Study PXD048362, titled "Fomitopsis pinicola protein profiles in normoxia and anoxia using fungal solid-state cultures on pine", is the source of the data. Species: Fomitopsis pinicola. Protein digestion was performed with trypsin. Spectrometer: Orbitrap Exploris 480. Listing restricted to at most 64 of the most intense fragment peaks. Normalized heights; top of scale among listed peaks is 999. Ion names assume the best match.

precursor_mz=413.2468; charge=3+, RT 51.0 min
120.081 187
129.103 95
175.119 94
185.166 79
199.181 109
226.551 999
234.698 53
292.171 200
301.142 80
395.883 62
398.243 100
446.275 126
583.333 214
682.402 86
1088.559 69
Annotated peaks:
y1 +R 175.119
y4 +SLA 446.275
y5 +H 583.333
y5 2+ 292.171
y6 +V 682.402
y7 2+ +L 398.243
Ranked matches:
  ESLLLVHSLAR | 0.99
Modified residues: none; Precursor mass error: -0.4 ppm; Explained intensity: 32%; Cleavages seen: 5 of 10; Observed mass: 1236.719 Da